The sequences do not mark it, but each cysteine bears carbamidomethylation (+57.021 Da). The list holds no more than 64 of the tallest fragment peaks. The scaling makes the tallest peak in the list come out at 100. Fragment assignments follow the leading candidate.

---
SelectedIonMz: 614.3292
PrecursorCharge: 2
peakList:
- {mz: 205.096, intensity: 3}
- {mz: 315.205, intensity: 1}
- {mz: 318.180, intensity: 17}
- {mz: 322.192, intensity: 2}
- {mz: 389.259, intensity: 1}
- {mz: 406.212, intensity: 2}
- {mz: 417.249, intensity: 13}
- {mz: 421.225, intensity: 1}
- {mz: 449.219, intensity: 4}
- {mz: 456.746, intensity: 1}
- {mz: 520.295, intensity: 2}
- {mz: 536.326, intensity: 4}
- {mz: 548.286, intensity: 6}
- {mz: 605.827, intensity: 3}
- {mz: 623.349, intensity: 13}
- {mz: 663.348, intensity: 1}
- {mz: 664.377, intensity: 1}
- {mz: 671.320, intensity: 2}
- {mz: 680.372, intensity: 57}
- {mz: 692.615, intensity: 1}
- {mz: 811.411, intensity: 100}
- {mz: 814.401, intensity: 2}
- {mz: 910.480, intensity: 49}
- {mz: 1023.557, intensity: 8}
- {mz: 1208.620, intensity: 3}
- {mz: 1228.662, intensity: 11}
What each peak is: 322.192 [y2 +FR]; 536.326 [y3 +K[+86.0368]]; 623.349 [y4 +S]; 680.372 [y5 +G]; 811.411 [y6 +M]; 406.212 [y6++]; 910.480 [y7 +V]; 1023.557 [y8 +L]; 205.096 [b2 +GF]; 318.180 [b3 +L]; 417.249 [b4 +V]; 548.286 [b5 +M]; 663.348 [y5-NH3]; 520.295 [a5]; 605.827 [p-NH3++]
Sequence: GFLVMGSK[+86.0368]FR (90%)
Modified residues: hydroxyisobutyrylation on K8; Formula: C57H90N14O14S; Theoretical neutral mass: 1226.6482 Da; Error: -3.5 ppm; Explained intensity: 91%; Bonds covered: 7 of 9; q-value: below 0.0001; Precursor neutral mass: 1226.644 Da

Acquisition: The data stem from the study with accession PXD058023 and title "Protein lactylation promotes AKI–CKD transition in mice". Source species: Mus musculus. Sample conditions: material: kidney. Digestion was done with trypsin. These spectra were measured on timsTOF Pro. Fragment peaks have been charge-reduced to 1+ wherever their charge could be determined.